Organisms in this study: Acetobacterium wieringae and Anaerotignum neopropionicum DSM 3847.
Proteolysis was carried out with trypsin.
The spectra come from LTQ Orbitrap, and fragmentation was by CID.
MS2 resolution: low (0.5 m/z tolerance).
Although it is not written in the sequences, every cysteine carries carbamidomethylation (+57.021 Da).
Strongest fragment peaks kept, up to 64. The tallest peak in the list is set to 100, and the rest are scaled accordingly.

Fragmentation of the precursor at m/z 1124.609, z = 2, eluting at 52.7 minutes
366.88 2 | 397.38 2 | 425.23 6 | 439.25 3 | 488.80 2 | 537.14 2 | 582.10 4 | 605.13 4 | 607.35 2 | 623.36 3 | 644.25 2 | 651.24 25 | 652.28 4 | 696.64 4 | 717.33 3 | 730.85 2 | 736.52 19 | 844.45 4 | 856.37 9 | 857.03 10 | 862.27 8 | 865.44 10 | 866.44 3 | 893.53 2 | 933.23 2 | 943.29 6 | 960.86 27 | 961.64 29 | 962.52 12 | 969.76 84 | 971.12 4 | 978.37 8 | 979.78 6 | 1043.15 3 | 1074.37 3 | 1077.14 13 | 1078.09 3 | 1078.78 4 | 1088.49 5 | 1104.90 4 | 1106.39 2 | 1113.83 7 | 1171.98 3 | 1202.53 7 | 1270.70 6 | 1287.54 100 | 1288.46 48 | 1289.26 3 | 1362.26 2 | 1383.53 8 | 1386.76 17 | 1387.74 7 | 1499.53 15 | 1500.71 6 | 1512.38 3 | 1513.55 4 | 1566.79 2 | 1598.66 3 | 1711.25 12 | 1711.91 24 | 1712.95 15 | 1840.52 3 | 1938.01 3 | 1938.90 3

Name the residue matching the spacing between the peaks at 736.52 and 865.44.
The distance between the peaks is 128.92, which fits the residue mass of glutamate (E), 129.04.

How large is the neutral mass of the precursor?
By the relation M = (m/z − 1.00728) × 2, M is 2247.203 Da.

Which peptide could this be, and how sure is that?
  YFPEPDLVPIVLEPSYIEK (prob. 0.90)

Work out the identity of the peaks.
b4 537.14 | y11++ 644.25 | y6 736.52 | b7-H2O 844.45 | y15++ 856.37 | b7 862.27 | y7 865.44 | y7 isotope 866.44 | b8-H2O 943.29 | b8 or y8-NH3 961.64 | y17++ 969.76 | y8 978.37 | y18++ 1043.15 | y11 1287.54 | y11 isotope 1288.46 | b12 1383.53 | y12 1386.76 | y12 isotope 1387.74 | y13 1499.53 | y13 isotope 1500.71 | y15 1711.91 | y15 isotope 1712.95 | y17 1938.01 | y17 isotope 1938.90